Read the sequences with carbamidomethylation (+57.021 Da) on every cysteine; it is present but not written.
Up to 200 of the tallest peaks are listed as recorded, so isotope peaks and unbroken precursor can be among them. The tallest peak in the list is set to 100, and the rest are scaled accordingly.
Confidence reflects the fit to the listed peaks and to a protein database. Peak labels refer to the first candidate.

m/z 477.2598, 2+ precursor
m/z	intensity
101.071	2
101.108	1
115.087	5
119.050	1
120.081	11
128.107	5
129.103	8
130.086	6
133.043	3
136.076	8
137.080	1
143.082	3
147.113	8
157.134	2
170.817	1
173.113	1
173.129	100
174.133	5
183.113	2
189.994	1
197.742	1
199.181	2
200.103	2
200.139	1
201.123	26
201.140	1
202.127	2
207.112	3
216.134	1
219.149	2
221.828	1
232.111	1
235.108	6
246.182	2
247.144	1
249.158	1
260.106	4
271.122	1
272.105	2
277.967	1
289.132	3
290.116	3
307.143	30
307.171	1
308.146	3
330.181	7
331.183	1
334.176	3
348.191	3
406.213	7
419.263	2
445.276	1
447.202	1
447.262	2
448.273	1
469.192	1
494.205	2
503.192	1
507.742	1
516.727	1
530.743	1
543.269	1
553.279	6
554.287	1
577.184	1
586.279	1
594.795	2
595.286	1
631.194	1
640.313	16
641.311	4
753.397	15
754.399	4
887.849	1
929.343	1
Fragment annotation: 147.113 y1 +K | 307.143 y2 +C | 406.213 y3 +V | 553.279 y4 +F | 640.313 y5 +S | 753.397 y6 +I | 201.123 b2 +SI | 129.103 y1-H2O | 130.086 y1-NH3 | 289.132 y2-H2O | 290.116 y2-NH3 | 183.113 b2-H2O | 173.129 a2 | 207.112 int. SF-CO | 219.149 int. FV-CO | 232.111 int. VC-CO | 235.108 int. SF | 247.144 int. FV | 260.106 int. VC | 330.181 int. ISF-H2O | 334.176 int. SFV | 348.191 int. ISF | 447.262 int. ISFV | 494.205 int. SFVC | 101.108 imm. K | 120.081 imm. F | 133.043 imm. C(cam) | 174.133 a2 M+1 | 202.127 b2 M+1 | 308.146 y2 M+1 | 331.183 int. ISF-H2O M+1 | 554.287 y4 M+1 | 641.311 y5 M+1 | 754.399 y6 M+1
Best candidate: SIISFVCK (confidence 0.99)
Mods: only the fixed ones; Molecular formula: C43H72N10O12S; Calculated mass: 952.5052 Da; Share of listed intensity explained: 83%; Bond coverage: 6 of 7; Residues whose order the peaks leave open: S1-I2

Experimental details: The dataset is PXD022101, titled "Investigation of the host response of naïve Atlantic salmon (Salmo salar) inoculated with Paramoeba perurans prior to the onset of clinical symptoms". In terms of species, the sample is from Salmo salar. Conditions of this sample: material: blood serum. The sample was digested using trypsin. Peptides were fragmented with HCD and the spectra were recorded on Q Exactive.